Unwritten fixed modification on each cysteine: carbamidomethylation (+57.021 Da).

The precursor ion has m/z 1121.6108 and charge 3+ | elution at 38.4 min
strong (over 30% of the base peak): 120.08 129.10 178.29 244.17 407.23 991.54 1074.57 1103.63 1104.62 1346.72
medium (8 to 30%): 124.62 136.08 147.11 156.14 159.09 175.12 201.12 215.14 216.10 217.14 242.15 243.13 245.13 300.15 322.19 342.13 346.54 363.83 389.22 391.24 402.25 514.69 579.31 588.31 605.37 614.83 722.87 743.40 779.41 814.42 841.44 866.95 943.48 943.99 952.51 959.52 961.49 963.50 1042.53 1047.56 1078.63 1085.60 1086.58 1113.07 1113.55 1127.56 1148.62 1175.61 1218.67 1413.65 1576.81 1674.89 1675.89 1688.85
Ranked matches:
  RICLAEAFLTADTILNTLQNISEGLVVYPK, 99%
Mods: only the fixed ones | Precursor error: +4.5 ppm | Species: Mus musculus
What each peak is: imm. F at 120.08 | y1-H2O at 129.10 | imm. Y at 136.08 | y1 at 147.11 | IS internal at 201.12 | LT internal at 215.14 | NT internal at 216.10 | LQ internal at 242.15 | y2 at 244.17 | EGL internal at 300.15 | y3-H2O at 389.22 | y3 at 407.23 | b10-H2O++ at 579.31 | b10++ at 588.31 | y5 at 605.37 | b11-H2O++ at 614.83 | b13-H2O++ at 722.87 | b6 at 743.40 | b14-H2O++ at 779.41 | b7 at 814.42 | b8-H2O at 943.48 | b17-NH3++ at 943.99 | b17++ at 952.51 | b8 at 961.49 | y9 at 991.54 | b9 at 1074.57 | y20-H2O++ at 1085.60 | y10 at 1104.62 | b10 at 1175.61 | y11 at 1218.67 | y12 at 1346.72 | y15 at 1674.89 | y15 isotope at 1675.89

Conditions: Sample species: Mus musculus. Sample conditions: material: chromatoid body from testis; genotype: Smg6 germ-cell conditional knockout (Ngn3-Cre); extract: DDX4 immunoprecipitation (chromatoid body isolation). enzyme=trypsin. The fragmentation method was HCD, and the measurements were made on LTQ Orbitrap Elite.